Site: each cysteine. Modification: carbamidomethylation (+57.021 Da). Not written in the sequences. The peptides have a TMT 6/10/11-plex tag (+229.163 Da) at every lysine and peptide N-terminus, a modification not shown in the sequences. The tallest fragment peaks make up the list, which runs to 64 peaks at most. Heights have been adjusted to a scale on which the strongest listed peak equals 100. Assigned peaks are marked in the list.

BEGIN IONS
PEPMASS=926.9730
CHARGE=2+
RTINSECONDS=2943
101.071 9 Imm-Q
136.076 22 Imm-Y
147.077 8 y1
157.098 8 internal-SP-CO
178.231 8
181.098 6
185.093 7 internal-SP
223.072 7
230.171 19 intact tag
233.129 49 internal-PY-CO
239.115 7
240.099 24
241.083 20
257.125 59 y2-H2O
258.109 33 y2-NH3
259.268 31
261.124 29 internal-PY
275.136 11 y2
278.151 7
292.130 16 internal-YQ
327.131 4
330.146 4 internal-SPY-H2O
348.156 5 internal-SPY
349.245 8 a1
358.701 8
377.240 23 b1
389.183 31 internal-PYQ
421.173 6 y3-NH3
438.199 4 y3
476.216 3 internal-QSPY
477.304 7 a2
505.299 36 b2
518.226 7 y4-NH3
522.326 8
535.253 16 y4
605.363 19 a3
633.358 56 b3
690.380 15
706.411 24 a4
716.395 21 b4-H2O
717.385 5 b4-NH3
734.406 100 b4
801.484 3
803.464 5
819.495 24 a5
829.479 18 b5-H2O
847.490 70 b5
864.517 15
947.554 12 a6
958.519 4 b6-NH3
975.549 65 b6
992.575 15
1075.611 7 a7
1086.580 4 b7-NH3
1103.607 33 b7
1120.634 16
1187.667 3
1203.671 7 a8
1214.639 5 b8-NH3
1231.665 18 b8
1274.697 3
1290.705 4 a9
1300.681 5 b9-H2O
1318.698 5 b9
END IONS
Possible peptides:
* FQQTIQQQSPYQQ | high
Theoretical neutral mass: 1851.9318 Da
Precursor mass error: -0.2 ppm
Protein match: Uncharacterized protein YusN (yusN, O32180)
Organism: Bacillus subtilis
Order not shown by the fragments: none

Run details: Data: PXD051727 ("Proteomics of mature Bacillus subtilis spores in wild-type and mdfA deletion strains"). In terms of species, the sample is from Bacillus subtilis PY79. Sample conditions: strain: PY79; material: mature spores; extract: high pH reversed-phase peptide fraction; fraction: 4. For digestion, trypsin was used. The measurements were made on Orbitrap Fusion.